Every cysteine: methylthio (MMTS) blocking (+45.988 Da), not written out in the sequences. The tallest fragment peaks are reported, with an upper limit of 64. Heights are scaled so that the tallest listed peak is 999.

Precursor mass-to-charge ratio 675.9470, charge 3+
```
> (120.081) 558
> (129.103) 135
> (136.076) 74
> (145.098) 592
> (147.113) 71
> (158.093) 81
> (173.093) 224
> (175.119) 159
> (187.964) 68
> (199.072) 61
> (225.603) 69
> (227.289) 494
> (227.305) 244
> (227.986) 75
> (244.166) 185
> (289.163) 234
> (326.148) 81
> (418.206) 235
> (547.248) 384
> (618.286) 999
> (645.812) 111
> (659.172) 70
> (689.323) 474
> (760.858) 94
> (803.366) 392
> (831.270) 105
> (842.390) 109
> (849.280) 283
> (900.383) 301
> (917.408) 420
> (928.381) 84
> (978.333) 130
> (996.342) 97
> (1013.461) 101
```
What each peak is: 175.12 y(1) +R | 289.16 y(2) +N | 418.21 y(3) +E | 547.25 y(4) +E | 618.29 y(5) +A | 689.32 y(6) +A | 803.37 y(7) +N | 917.41 y(8) +N | 173.09 b(2) +TA | 849.28 b(8) | 996.34 b(9) +F | 158.09 y(1)-NH3 | 900.38 y(8)-NH3 | 1013.46 y(9)-NH3 | 831.27 b(8)-H2O | 978.33 b(9)-H2O | 145.10 a(2) | 120.08 F immonium
Putative IDs:
- TASEDDDDFLNNAAEENR: confident, 99%
Molecular formula: C80H120N24O38 | Calculated monoisotopic mass: 2024.8195 Da | Mass error: -0.2 ppm | Share of listed intensity explained: 74% | Bonds covered: 11 of 17 | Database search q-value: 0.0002 | Precursor neutral mass: 2024.819 Da

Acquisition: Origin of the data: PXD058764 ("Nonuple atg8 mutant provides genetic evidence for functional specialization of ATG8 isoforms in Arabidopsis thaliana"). The sample was sourced from Arabidopsis thaliana. The sample: strain: Col-0; material: seedlings, 7-day-old; extract: streptavidin pull-down of biotinylated proteins, on-bead trypsin digest. Proteolysis: trypsin. Measured on Orbitrap Exploris 480 (HCD).